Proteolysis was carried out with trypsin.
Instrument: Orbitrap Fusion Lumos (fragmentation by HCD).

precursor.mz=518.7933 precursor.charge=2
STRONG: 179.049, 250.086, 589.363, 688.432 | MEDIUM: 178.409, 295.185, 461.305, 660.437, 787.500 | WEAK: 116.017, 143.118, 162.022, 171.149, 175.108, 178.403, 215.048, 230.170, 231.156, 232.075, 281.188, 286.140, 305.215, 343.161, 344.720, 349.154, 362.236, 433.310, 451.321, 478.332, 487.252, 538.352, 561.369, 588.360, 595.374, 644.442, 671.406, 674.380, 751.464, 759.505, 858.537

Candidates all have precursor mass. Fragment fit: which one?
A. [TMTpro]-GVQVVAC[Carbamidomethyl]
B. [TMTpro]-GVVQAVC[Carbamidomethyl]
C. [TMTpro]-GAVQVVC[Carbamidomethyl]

Answer: A
Looking at matched b and y ions, we get 9 for A, 6 for B and 3 for C.

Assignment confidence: high, 99%
Ion assignments:
| m/z | ion |
|---|---|
| 179.05 | y1 |
| 232.08 | y2-H2O |
| 250.09 | y2 |
| 305.22 | whole tag |
| 349.15 | y3 |
| 362.24 | b1 |
| 433.31 | a2 |
| 461.31 | b2 |
| 561.37 | a3 |
| 589.36 | b3 |
| 660.44 | a4 |
| 671.41 | b4-NH3 |
| 688.43 | b4 |
| 759.51 | a5 |
| 787.50 | b5 |
| 858.54 | b6 |